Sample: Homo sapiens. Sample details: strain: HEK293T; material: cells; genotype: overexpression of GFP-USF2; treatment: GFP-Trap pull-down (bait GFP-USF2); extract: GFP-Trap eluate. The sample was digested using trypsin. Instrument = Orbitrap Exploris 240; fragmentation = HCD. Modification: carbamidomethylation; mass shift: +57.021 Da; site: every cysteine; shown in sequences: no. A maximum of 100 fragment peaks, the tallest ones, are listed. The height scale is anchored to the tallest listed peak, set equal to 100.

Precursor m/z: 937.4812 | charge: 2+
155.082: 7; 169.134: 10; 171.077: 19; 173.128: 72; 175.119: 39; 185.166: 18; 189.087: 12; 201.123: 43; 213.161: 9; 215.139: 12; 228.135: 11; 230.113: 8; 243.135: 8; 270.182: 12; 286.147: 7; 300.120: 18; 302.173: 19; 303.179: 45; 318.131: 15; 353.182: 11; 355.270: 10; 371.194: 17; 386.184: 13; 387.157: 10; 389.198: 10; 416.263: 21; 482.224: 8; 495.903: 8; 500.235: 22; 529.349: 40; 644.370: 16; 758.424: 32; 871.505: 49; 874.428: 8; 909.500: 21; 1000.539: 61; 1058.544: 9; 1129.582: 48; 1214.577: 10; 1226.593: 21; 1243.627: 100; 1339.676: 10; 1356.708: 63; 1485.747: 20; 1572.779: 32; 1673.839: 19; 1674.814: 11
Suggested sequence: SITSELNEELNDLIQR
Certainty: very high, 99%
Modified residues: none
Calculated mass: 1872.9429 Da
Mass error: +2.6 ppm
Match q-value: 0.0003
From protein: Pericentriolar material 1 protein (PCM1, Q15154)
Location: 333-348
Taxon: Homo sapiens
Precursor neutral mass: 1872.948 Da
Stretches of unproven order: S1-I2
Peak assignments:
- TS-H2O internal, 171.077
- a2, 173.128
- y1, 175.119
- TS internal, 189.087
- b2, 201.123
- IT internal, 215.139
- LN internal, 228.135
- EL internal, 243.135
- y2-NH3, 286.147
- TSE-H2O internal, 300.120
- b3, 302.173
- y2, 303.179
- TSE internal, 318.131
- b4-H2O, 371.194
- b4, 389.198
- y3, 416.263
- b5-H2O, 500.235
- y4, 529.349
- y5, 644.370
- y6, 758.424
- y7, 871.505
- b8, 874.428
- y8, 1000.539
- y9, 1129.582
- y10-NH3, 1226.593
- y10, 1243.627
- y11-NH3, 1339.676
- y11, 1356.708
- y12, 1485.747
- y13, 1572.779
- y14, 1673.839